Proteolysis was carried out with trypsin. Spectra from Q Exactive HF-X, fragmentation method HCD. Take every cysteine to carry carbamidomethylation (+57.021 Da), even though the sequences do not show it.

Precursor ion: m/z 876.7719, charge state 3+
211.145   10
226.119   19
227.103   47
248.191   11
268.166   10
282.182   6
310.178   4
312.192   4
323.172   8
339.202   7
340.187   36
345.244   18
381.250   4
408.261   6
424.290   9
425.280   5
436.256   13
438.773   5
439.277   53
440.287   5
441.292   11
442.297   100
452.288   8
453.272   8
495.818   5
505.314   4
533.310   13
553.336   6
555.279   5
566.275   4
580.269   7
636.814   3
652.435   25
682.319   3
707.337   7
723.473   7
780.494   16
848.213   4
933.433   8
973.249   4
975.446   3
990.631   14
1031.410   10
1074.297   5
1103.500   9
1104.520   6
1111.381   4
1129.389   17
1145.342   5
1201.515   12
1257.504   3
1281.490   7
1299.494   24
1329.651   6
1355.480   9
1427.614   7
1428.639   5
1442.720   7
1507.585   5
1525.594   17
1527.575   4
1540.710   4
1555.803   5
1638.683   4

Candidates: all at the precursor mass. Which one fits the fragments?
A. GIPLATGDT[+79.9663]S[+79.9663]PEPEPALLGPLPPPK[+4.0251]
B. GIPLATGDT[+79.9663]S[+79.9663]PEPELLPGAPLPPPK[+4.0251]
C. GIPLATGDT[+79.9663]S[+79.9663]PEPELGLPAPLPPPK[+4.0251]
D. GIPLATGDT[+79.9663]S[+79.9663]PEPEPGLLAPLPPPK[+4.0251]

GIPLATGDT[+79.9663]S[+79.9663]PEPELLPGAPLPPPK[+4.0251], option B.

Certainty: highly likely
Alternatives: GIPLAT[+79.9663]GDTS[+79.9663]PEPELLPGAPLPPPK[+4.0251] (less likely)
Interpreted peaks (best match):
y4: 442.297
y9(2+): 439.277
internal PE: 227.103
internal PEL: 340.187
y6: 652.435
b12: 1299.494
internal PGA: 226.119
y3: 345.244
b14: 1525.594
y8: 780.494
y10: 990.631
internal PGAPL: 436.256
internal PGAPLP: 533.310
b12-H3PO4: 1201.515
y2: 248.191
internal IP: 211.145
b3: 268.166
y4-H2O: 424.290
b5: 452.288
internal PGAP: 323.172
internal PELL: 453.272
b12-H2O: 1281.490
y7: 723.473
b14-H3PO4: 1427.614
internal LPGA: 339.202
b6: 553.336
internal PLA: 282.182
internal PLATGD: 555.279
b14-H2O: 1507.585
y10(2+): 495.818
b15: 1638.683
b15-H3PO4: 1540.710
b4: 381.250